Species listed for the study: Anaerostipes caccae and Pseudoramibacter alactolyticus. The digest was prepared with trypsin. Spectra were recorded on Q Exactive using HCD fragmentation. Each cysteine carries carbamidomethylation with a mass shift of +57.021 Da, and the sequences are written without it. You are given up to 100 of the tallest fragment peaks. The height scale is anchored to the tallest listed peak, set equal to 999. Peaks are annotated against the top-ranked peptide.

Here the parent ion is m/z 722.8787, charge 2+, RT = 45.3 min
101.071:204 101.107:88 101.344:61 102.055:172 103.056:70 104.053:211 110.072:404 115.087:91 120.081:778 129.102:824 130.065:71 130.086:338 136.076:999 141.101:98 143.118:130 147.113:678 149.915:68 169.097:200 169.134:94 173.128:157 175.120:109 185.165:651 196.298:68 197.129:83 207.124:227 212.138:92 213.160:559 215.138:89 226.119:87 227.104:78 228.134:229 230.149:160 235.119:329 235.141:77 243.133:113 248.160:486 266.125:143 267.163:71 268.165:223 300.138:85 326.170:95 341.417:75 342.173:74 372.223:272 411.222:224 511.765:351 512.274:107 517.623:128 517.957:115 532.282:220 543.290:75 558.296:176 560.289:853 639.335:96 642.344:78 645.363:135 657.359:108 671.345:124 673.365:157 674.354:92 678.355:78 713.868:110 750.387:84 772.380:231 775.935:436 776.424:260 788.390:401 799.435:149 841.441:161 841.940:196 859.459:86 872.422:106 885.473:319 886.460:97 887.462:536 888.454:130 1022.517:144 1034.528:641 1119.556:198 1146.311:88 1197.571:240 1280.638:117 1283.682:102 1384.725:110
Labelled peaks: 147.113 y(1)+ +K, 248.160 y(2)+ +T, 411.222 y(3)+ +Y, 558.296 y(4)+ +F, 657.359 y(5)+ +V, 772.380 y(6)+ +D, 885.473 y(7)+ +I, 1022.517 y(8)+ +H, 511.765 y(8)++, 326.170 b(3)+ +(-17.03)-QIT, 560.289 b(5)+ +PH, 673.365 b(6)+ +I, 788.390 b(7)+ +D, 887.462 b(8)+ +V, 1034.528 b(9)+ +F, 1197.571 b(10)+ +Y, 129.102 y(1)-H2O+, 130.086 y(1)-NH3+, 230.149 y(2)-H2O+, 1280.638 b(11)-H2O+, 197.129 a(2)+, 859.459 a(8)+, 713.868 precursor-H2O++, 207.124 internal PH-CO, 215.138 internal IT, 235.119 internal PH, 101.071 imm(Q), 101.107 imm(K), 110.072 imm(H), 120.081 imm(F), 136.076 imm(Y)
Assignment: (-17.03)-QITPHIDVFYTK (secure, 99%)
Mods: cyclisation to pyroglutamate on the N-terminus
Chemical formula: C69H101N15O19
Calculated mass: 1443.7398 Da
Error: +2.1 ppm
Intensity explained: 57%
Cleavages seen: 9 of 11
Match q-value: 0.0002
From protein: Lipid kinase, YegS/Rv2252/BmrU family (ANACAC_03444, B0MIJ0)
Position in protein: 39-50